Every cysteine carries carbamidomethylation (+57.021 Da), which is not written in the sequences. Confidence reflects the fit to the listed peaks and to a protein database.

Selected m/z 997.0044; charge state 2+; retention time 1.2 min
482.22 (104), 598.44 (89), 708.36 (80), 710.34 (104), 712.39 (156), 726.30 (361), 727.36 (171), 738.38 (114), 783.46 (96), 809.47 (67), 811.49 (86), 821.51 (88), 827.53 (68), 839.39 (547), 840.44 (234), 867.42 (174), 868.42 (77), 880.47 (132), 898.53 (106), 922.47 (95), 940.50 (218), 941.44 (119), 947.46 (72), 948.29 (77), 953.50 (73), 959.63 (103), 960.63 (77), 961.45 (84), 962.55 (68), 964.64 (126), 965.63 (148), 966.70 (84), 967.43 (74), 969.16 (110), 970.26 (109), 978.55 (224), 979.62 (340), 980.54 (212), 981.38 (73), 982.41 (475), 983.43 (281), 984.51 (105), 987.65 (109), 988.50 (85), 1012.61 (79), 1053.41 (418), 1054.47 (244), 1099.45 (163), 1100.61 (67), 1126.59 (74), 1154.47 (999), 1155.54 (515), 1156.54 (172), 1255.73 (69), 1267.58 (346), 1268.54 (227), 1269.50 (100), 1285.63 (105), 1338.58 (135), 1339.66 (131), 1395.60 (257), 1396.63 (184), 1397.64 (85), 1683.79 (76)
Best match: LLEELGAITADEQQTAYK [99%]
Calculated monoisotopic mass: 1992.0052 Da | Precursor error: -5.5 ppm | Matched intensity: 64% | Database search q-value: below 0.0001 | Precursor neutral mass: 1991.994 Da | Order not shown by the fragments: L1-L5, T15-A16, Y17-K18
Peak labels: 482.22 (y(4)), 708.36 (b(7)-H2O), 726.30 (b(7)), 727.36 (b(7) isotope), 738.38 (y(6)), 811.49 (a(8)), 821.51 (b(8)-H2O), 839.39 (b(8)), 840.44 (b(8) isotope), 867.42 (y(7)), 868.42 (y(7) isotope), 922.47 (b(9)-H2O), 940.50 (b(9)), 941.44 (b(9) isotope), 982.41 (y(8)), 983.43 (y(8) isotope), 1053.41 (y(9)), 1054.47 (y(9) isotope), 1126.59 (b(11)), 1154.47 (y(10)), 1155.54 (y(10) isotope), 1255.73 (b(12)), 1267.58 (y(11)), 1268.54 (y(11) isotope), 1338.58 (y(12)), 1339.66 (y(12) isotope), 1395.60 (y(13)), 1396.63 (y(13) isotope), 1683.79 (b(16))

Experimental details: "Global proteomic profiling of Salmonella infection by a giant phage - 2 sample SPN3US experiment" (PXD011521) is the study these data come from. The protein sample was treated with trypsin for digestion. The instrument used was LTQ Orbitrap Velos. Fragment masses are of low resolution, good to about 0.5 m/z.